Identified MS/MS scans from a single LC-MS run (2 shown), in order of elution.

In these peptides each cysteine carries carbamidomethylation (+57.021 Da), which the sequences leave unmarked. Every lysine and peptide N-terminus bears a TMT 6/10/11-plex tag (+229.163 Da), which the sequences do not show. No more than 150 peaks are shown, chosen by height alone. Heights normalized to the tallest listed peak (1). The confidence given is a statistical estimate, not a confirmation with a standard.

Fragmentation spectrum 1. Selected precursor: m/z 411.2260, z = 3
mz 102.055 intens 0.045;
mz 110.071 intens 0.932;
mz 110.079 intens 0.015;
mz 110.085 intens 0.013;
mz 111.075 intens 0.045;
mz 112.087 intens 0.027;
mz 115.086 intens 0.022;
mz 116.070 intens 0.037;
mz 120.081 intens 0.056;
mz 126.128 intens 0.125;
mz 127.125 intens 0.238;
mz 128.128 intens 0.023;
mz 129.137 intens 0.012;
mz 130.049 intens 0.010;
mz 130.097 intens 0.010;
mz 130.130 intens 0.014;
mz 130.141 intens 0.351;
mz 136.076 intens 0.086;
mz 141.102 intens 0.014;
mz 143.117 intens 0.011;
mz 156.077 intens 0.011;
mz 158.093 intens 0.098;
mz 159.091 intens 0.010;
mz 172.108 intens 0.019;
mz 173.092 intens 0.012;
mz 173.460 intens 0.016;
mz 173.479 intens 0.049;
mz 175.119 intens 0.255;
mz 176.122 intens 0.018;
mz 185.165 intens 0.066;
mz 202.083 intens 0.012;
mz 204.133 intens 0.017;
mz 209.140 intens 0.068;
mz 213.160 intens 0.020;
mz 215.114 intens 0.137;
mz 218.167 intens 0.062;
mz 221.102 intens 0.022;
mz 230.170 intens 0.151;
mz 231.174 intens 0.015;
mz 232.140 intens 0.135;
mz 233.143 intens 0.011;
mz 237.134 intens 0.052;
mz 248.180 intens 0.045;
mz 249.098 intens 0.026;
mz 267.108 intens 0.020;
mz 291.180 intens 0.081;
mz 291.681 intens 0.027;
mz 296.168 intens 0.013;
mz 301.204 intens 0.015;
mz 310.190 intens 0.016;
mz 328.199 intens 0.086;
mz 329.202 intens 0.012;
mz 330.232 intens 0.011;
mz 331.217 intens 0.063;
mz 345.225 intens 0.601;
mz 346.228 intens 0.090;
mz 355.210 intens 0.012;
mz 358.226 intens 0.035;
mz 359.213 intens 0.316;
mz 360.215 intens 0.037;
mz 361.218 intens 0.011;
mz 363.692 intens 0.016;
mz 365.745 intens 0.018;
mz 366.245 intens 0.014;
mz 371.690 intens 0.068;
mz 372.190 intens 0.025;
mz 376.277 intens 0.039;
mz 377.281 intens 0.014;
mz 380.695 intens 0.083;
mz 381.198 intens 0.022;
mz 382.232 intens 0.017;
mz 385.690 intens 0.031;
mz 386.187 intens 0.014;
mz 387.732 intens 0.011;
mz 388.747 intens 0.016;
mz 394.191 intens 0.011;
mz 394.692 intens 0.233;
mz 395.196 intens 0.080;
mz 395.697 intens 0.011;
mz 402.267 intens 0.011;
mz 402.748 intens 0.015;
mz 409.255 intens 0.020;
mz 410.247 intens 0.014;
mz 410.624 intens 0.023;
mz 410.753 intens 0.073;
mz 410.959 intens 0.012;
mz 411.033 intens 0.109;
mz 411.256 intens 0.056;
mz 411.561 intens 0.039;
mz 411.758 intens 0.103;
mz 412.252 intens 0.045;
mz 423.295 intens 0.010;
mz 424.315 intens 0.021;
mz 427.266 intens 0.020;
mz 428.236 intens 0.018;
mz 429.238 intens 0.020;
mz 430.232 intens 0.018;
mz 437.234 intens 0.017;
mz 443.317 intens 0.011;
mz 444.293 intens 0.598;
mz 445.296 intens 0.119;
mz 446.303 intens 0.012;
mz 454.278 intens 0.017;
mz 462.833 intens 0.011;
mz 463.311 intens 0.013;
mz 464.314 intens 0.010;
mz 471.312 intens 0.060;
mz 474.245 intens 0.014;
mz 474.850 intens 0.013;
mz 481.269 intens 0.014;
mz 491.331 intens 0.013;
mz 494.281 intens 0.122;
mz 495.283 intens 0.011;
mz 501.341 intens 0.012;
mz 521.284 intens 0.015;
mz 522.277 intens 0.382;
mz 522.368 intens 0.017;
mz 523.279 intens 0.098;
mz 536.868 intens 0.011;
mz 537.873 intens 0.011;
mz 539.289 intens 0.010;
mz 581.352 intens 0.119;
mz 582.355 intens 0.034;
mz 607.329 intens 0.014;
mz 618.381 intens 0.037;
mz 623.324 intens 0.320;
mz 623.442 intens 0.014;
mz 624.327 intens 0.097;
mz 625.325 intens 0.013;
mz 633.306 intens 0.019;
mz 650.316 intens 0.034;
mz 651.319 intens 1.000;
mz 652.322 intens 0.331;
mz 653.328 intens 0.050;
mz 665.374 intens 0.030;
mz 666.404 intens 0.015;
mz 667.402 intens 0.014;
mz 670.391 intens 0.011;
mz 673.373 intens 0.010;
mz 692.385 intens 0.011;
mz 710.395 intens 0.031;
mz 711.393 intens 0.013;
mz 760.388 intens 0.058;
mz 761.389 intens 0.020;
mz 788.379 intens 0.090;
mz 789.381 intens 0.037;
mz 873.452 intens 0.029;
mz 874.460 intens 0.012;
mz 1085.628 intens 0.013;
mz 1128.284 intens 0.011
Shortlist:
* EYEHVLGR (almost certain)
Elemental formula: C52[13C]4H87N14[15N]O16
Bond coverage: 7 of 7
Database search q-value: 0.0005
Protein match: Dynein gamma chain, flagellar outer arm (ODA2, Q39575)
Protein positions: 708-715
Protein's organism: Chlamydomonas reinhardtii
Neutral mass: 1230.656 Da
Annotated peaks: [(102.06, "imm(E)"), (110.07, "imm(H)"), (111.08, "imm(H) 13C"), (112.09, "imm(R-17)"), (126.13, "reporter ion"), (127.13, "reporter ion"), (128.13, "reporter ion"), (129.14, "reporter ion"), (130.13, "reporter ion"), (130.14, "reporter ion"), (136.08, "imm(Y)"), (158.09, "y(1)-17"), (175.12, "y(1)"), (176.12, "y(1) 13C"), (185.17, "internal-VL-28"), (209.14, "internal-HV-28"), (213.16, "internal-VL"), (215.11, "y(2)-17"), (230.17, "intact tag"), (231.17, "intact tag 13C"), (232.14, "y(2)"), (233.14, "y(2) 13C"), (237.13, "internal-HV"), (249.10, "internal-EH-18"), (267.11, "internal-EH"), (291.18, "y(5)^2"), (291.68, "y(5)^2 13C"), (328.20, "y(3)-17"), (329.20, "y(3)-17 13C"), (331.22, "a(1)"), (345.23, "y(3)"), (346.23, "y(3) 13C"), (359.21, "b(1)"), (360.22, "b(1) 13C"), (361.22, "b(1) 13C2"), (385.69, "b(4)-18^2"), (394.69, "b(4)^2"), (395.20, "b(4)^2 13C"), (395.70, "b(4)^2 13C2"), (427.27, "y(4)-17"), (437.23, "y(7)^2"), (444.29, "y(4)"), (445.30, "y(4) 13C"), (446.30, "y(4) 13C2"), (494.28, "a(2)"), (495.28, "a(2) 13C"), (522.28, "b(2)"), (523.28, "b(2) 13C"), (581.35, "y(5)"), (582.36, "y(5) 13C"), (623.32, "a(3)"), (624.33, "a(3) 13C"), (625.33, "a(3) 13C2"), (633.31, "b(3)-18"), (651.32, "b(3)"), (652.32, "b(3) 13C"), (653.33, "b(3) 13C2"), (692.39, "y(6)-18"), (710.40, "y(6)"), (711.39, "y(6) 13C"), (760.39, "a(4)"), (761.39, "a(4) 13C"), (788.38, "b(4)"), (789.38, "b(4) 13C"), (873.45, "y(7)"), (874.46, "y(7) 13C")]

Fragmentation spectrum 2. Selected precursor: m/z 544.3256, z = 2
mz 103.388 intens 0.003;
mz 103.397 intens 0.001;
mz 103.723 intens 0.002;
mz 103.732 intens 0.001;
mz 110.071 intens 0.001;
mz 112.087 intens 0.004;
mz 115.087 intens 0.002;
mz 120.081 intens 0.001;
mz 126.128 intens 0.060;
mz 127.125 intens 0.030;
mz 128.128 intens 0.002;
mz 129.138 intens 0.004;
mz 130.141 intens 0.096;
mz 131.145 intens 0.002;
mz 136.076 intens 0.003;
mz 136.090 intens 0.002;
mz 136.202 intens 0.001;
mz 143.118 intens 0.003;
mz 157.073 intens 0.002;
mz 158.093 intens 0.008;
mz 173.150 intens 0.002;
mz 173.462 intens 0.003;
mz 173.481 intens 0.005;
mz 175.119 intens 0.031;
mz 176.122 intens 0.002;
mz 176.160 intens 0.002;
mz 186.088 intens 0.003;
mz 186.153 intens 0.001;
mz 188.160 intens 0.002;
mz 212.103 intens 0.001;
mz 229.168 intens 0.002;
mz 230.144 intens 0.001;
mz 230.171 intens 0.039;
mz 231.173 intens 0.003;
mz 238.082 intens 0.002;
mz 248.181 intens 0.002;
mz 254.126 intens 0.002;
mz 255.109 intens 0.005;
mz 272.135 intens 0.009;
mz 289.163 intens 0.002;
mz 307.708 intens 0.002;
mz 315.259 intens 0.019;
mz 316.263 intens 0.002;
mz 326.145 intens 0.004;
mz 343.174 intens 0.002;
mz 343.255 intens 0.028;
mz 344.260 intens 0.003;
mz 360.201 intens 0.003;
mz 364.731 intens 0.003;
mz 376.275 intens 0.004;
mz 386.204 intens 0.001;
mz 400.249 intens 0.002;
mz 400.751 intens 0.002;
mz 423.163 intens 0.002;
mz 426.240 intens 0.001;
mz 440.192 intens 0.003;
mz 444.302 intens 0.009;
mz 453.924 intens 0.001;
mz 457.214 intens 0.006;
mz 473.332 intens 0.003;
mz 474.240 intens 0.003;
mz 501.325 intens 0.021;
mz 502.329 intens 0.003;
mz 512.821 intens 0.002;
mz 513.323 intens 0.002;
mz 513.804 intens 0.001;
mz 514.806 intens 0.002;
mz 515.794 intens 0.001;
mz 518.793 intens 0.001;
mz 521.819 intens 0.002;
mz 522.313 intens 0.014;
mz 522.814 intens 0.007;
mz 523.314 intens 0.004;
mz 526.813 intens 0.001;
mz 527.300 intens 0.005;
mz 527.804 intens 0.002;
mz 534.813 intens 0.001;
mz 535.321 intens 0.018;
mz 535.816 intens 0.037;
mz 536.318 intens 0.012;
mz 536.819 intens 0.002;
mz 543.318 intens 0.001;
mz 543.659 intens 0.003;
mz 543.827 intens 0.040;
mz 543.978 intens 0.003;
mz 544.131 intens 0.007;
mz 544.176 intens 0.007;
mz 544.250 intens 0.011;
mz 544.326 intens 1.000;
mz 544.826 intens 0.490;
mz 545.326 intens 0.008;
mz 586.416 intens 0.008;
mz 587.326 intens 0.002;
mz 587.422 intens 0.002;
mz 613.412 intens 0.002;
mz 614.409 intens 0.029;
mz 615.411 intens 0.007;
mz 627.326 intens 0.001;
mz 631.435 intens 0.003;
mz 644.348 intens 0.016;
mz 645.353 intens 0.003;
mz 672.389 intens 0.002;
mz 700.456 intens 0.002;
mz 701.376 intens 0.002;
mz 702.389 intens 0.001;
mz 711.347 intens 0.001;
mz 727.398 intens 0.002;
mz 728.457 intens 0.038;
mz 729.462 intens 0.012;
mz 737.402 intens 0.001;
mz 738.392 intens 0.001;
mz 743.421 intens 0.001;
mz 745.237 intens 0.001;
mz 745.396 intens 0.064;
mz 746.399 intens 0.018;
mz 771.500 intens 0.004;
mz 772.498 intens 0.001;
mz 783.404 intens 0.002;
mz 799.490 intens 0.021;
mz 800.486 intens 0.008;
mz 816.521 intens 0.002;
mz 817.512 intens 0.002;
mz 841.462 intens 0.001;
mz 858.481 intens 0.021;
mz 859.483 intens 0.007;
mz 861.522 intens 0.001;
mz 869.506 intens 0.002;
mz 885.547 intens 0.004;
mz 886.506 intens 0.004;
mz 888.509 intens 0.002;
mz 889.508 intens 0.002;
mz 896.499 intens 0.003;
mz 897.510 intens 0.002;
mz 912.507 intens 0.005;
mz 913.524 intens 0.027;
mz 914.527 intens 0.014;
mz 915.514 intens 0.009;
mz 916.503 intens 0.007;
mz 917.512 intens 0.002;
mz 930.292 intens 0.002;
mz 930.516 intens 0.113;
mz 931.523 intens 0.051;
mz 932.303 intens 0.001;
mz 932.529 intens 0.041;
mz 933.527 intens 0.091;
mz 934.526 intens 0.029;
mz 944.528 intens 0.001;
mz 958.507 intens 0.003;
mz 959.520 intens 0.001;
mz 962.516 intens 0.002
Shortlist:
* ITGLNANR (almost certain)
Elemental formula: C43[13C]4H83N14[15N]O14
Bond coverage: 7 of 7
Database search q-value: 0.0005
Protein match: Pherophorin domain-containing protein (CHLRE_17g705500v5, A0A2K3CP83)
Protein positions: 149-156
Protein's organism: Chlamydomonas reinhardtii
Neutral mass: 1086.637 Da
Annotated peaks: [(112.09, "imm(R-17)"), (126.13, "reporter ion"), (127.13, "reporter ion"), (128.13, "reporter ion"), (129.14, "reporter ion"), (130.14, "reporter ion"), (131.15, "reporter ion"), (158.09, "y(1)-17"), (175.12, "y(1)"), (176.12, "y(1) 13C"), (186.09, "internal-NA"), (230.17, "intact tag"), (231.17, "intact tag 13C"), (272.14, "y(2)-17"), (289.16, "y(2)"), (315.26, "a(1)"), (316.26, "a(1) 13C"), (343.17, "y(3)-17"), (343.26, "b(1)"), (344.26, "b(1) 13C"), (360.20, "y(3)"), (386.20, "internal-TGLN"), (444.30, "b(2)"), (457.21, "y(4)-17"), (473.33, "a(3)"), (474.24, "y(4)"), (501.33, "b(3)"), (502.33, "b(3) 13C"), (535.32, "prec-18^2"), (535.82, "prec-17^2"), (536.32, "prec-17^2 13C"), (536.82, "prec-17^2 13C2"), (544.33, "prec^2"), (544.83, "prec^2 13C"), (545.33, "prec^2 13C2"), (586.42, "a(4)"), (587.33, "y(5)"), (587.42, "a(4) 13C"), (614.41, "b(4)"), (615.41, "b(4) 13C"), (627.33, "y(6)-17"), (644.35, "y(6)"), (645.35, "y(6) 13C"), (700.46, "a(5)"), (728.46, "b(5)"), (729.46, "b(5) 13C"), (745.40, "y(7)"), (746.40, "y(7) 13C"), (799.49, "b(6)"), (800.49, "b(6) 13C"), (896.50, "b(7)-17"), (897.51, "b(7)-17 13C"), (913.52, "b(7)"), (914.53, "b(7) 13C")]

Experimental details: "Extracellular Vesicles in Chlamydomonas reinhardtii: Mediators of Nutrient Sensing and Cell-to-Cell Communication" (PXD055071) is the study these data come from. Organism: Chlamydomonas reinhardtii. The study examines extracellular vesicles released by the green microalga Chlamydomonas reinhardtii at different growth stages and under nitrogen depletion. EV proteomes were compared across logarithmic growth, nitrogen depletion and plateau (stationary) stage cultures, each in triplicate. Experimental condition: material: extracellular vesicles from culture medium. The protein sample was treated with trypsin for digestion. The spectra come from Orbitrap Fusion, and fragmentation was by HCD.